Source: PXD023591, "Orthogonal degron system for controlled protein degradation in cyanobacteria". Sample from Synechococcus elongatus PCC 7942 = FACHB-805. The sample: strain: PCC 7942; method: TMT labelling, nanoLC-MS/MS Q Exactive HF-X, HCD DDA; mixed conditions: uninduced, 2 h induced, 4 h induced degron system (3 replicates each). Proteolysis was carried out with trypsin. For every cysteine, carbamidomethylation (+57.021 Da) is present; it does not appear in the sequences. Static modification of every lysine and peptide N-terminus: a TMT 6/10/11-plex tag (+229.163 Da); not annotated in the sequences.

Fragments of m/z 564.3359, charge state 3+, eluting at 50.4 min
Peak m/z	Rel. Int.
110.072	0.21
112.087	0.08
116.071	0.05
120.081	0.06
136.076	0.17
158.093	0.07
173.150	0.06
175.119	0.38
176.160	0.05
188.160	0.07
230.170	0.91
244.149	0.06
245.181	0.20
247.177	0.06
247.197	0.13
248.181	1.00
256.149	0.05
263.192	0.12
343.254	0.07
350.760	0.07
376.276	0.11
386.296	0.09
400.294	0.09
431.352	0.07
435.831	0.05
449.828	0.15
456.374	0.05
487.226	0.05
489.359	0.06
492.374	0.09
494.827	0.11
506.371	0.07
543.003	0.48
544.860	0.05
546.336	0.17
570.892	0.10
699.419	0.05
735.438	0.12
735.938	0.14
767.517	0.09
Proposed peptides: {"LKVVIEM(ox)GGDR": 0.99}
Elemental formula: C68[13C]8H133N17[15N]2O21S; Calculated monoisotopic mass: 1689.9853 Da; Matched intensity: 42%; Bond coverage: 7 of 10; Protein match: NAD(P)H-quinone oxidoreductase subunit N (ndhN, Q31L05); Neutral mass: 1689.986 Da; Order not fixed by the main ion series: M7-D10
Labelled peaks:
112.087 → imm. R-NH3
158.093 → y1-NH3
175.119 → y1
230.170 → cleaved tag
343.254 → b1
350.760 → b2++
400.294 → b3++
449.828 → b4++
487.226 → y5-CH4SO
506.371 → b5++
543.003 → parent-CH4SO+++
570.892 → b6++